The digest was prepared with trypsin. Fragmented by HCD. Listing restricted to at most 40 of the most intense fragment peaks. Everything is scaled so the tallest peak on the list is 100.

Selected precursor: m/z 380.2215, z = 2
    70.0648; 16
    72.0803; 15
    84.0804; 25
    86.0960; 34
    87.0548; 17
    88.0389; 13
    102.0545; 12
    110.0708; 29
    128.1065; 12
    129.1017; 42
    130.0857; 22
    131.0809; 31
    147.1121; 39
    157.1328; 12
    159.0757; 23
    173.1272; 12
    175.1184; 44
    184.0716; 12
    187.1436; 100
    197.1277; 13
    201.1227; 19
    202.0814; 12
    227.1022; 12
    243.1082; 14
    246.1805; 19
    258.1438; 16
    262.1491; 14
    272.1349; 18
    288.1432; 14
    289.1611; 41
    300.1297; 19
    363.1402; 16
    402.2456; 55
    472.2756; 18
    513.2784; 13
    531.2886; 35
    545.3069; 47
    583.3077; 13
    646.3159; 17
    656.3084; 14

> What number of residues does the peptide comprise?
A total of 7 residues.

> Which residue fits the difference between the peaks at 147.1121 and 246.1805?
The two peaks differ by 99.0684; this matches valine (V), residue mass 99.0684.

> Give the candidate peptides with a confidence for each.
{"TLNQGVK": 0.95}

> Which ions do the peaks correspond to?
72.0803 = Imm-V, 84.0804 = Imm-K-NH3, 86.0960 = Imm-L/I, 87.0548 = Imm-N, 129.1017 = y1-H2O, 130.0857 = y1-NH3, 147.1121 = y1, 187.1436 = a2, 197.1277 = b2-H2O, 246.1805 = y2, 300.1297 = internal NQG, 545.3069 = y5

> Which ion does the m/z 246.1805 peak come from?
m/z 246.1805 is identified as y2, representing the last 2 residues (VK), charge 1+.